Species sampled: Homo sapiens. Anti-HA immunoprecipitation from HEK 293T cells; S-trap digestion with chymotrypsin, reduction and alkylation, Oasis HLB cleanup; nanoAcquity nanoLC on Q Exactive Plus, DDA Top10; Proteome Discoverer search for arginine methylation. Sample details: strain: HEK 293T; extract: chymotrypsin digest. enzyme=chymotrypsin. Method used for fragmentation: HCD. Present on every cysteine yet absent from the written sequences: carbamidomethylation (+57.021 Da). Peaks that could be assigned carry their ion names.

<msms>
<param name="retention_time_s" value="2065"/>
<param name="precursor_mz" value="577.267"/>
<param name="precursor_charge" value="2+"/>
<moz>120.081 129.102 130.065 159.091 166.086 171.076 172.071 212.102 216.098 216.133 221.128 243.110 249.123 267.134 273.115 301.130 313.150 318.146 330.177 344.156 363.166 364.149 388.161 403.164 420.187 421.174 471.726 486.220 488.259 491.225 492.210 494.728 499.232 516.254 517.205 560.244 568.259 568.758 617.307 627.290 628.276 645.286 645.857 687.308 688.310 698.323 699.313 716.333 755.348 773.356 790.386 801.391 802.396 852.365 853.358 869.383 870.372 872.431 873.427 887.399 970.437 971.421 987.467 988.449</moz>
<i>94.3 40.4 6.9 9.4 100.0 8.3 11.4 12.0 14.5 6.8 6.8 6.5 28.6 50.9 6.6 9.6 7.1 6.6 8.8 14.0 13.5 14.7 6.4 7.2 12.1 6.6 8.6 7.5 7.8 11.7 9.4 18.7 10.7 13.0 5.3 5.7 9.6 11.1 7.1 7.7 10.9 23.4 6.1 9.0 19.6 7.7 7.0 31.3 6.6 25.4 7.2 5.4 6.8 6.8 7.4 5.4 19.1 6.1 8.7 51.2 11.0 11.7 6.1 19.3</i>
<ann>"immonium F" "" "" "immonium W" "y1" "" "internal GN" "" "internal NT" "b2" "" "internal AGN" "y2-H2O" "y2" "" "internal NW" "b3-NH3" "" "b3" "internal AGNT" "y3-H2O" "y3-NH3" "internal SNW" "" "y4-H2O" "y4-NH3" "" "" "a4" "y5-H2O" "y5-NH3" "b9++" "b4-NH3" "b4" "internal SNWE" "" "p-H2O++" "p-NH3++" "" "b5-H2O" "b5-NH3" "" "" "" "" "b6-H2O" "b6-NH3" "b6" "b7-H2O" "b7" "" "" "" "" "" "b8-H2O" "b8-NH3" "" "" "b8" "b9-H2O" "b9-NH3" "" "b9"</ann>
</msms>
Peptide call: KSNWEAGNTF
Confidence in the match: 0.99
Elemental formula: C51H72N14O17; Monoisotopic mass: 1152.5200 Da; Share of listed intensity explained: 75%; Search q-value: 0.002; Neutral mass: 1152.519 Da